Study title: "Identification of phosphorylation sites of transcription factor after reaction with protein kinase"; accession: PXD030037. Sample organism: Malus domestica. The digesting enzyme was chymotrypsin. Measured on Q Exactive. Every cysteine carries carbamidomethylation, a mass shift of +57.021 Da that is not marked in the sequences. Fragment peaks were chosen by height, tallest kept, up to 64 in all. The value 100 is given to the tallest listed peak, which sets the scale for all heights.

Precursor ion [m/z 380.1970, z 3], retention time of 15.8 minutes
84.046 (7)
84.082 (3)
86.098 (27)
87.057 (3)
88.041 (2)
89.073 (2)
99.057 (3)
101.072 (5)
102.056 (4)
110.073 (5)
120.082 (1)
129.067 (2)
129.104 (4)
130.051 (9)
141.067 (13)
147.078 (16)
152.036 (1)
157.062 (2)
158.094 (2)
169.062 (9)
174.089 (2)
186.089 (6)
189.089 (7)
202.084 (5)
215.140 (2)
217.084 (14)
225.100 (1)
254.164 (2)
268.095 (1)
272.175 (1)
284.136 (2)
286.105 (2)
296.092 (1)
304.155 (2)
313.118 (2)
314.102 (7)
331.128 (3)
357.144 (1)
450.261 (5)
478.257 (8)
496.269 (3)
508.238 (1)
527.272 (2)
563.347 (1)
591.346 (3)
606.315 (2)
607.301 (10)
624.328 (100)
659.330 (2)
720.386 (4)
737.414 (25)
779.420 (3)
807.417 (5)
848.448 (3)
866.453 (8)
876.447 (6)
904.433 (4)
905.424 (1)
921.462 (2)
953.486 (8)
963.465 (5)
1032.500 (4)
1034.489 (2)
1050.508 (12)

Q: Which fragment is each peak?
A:
  147.08 y1 +Q
  284.14 y2 +H
  527.27 y4 +RS
  624.33 y5 +P
  737.41 y6 +I
  866.45 y7 +E
  953.49 y8 +S
  186.09 b2 +AN
  129.07 y1-H2O
  130.05 y1-NH3
  606.32 y5-H2O
  607.30 y5-NH3
  304.16 y5-NH3²⁺
  720.39 y6-NH3
  848.45 y7-H2O
  1050.51 y9-NH3
  169.06 b2-NH3
  158.09 a2
  174.09 internal NS-CO
  189.09 internal SE-CO
  202.08 internal NS
  217.08 internal SE
  225.10 internal SH
  254.16 internal PR
  313.12 internal NSE-H2O
  331.13 internal NSE
  478.26 internal PRSH
  84.05 imm. E-H2O
  86.10 imm. L/I
  87.06 imm. N
  101.07 imm. Q
  102.06 imm. E
  110.07 imm. H

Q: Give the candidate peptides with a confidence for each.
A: ANSEIPRSHQ (confident, 98%)

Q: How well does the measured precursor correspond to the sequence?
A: Expected m/z 380.1915; deviation +14.5 ppm.

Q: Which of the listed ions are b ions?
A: b2.

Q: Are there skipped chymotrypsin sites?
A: The peptide contains none.

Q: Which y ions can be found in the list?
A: y1, y2, y4, y5, y6, y7 and y8.